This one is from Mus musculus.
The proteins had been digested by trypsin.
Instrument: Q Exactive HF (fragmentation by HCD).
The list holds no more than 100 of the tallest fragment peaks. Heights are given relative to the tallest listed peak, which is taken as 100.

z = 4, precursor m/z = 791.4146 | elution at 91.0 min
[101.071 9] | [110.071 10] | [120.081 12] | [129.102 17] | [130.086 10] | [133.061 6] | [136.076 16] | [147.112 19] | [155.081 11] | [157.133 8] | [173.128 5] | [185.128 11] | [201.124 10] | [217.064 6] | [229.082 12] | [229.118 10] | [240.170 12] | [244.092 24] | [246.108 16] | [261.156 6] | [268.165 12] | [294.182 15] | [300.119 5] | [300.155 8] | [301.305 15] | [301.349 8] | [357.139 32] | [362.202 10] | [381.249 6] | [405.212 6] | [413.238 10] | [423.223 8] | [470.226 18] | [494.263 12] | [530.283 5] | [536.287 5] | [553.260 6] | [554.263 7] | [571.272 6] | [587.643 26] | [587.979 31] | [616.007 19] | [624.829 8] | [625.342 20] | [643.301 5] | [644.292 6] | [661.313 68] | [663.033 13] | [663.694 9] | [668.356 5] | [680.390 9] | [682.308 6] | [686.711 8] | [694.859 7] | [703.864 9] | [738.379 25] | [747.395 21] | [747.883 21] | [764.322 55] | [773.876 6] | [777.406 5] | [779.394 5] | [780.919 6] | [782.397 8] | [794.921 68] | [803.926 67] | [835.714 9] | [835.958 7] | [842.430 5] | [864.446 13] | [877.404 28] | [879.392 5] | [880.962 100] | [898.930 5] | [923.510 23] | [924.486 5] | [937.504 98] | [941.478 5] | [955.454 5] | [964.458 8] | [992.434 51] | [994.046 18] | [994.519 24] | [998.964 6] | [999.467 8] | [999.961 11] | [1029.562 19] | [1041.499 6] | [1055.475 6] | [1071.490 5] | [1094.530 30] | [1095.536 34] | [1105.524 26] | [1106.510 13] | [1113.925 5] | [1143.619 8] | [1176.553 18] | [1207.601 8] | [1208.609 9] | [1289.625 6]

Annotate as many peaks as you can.
- 147.112: y1
- 261.156: y2
- 362.202: y3
- 661.313: y6
- 764.322: y7
- 877.404: y8
- 992.434: y9
- 1105.524: y10
- 553.260: y10^2+
- 1176.553: y11
- 1289.625: y12
- 842.430: b7
- 624.829: b11^2+
- 668.356: b12^2+
- 703.864: b13^2+
- 803.926: b15^2+
- 536.287: b15^3+
- 880.962: b17^2+
- 587.643: b17^3+
- 937.504: b18^2+
- 625.342: b18^3+
- 994.046: b19^2+
- 663.033: b19^3+
- 1029.562: b20^2+
- 686.711: b20^3+
- 1143.619: b22^2+
- 129.102: y1-18
- 130.086: y1-17
- 643.301: y6-18
- 644.292: y6-17
- 694.859: b13-18^2+
- 738.379: b14-18^2+
- 794.921: b15-18^2+
- 155.081: PG internal
- 157.133: LA-28 internal
- 173.128: SI-28 internal
- 185.128: LA internal
- 201.124: SI internal
- 229.118: LD internal
- 246.108: SAS internal
- 268.165: IPG internal
- 300.119: PSD internal
- 300.155: ALD internal
- 381.249: IPGI internal
- 413.238: LALD internal
- 101.071: immonium Q
- 110.071: immonium H
- 136.076: immonium Y
- 587.979: b17^3+ 13C

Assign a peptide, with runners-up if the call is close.
YRQVASHVGLHSASIPGILALDLCPSDTNK
Estimated probability: 0.99